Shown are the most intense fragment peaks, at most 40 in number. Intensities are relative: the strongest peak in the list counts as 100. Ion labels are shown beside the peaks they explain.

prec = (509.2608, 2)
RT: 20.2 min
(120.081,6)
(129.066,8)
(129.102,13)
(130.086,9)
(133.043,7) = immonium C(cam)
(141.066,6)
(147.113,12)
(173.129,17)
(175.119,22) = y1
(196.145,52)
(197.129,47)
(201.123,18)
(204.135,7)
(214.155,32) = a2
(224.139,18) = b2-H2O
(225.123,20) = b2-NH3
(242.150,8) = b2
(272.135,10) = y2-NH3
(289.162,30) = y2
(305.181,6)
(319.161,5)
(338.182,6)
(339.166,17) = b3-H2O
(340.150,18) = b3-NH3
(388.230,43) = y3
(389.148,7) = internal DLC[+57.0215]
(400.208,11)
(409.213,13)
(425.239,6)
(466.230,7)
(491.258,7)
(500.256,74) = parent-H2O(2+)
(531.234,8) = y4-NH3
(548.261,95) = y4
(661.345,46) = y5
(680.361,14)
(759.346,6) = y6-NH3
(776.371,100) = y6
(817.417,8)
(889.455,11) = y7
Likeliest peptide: QLDLC[+57.0215]VNR (near certain)
Chemical formula: C41H72N14O14S; Monoisotopic mass: 1016.5073 Da; Error: -0.3 ppm; Explained intensity: 67%; Bond coverage: 7 of 7; From protein: NACHT, LRR and PYD domains-containing protein 11 (NLRP11, P59045); Protein's organism: Homo sapiens; Neutral mass: 1016.507 Da; Stretches of unproven order: none

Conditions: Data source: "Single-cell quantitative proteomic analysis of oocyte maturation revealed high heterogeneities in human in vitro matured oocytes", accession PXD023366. Biological source: Homo sapiens. Sample details: material: oocyte (single cell); time: metaphase II; treatment: in vivo maturation. Digestion: trypsin. Fragmentation: HCD; instrument: Q Exactive HF.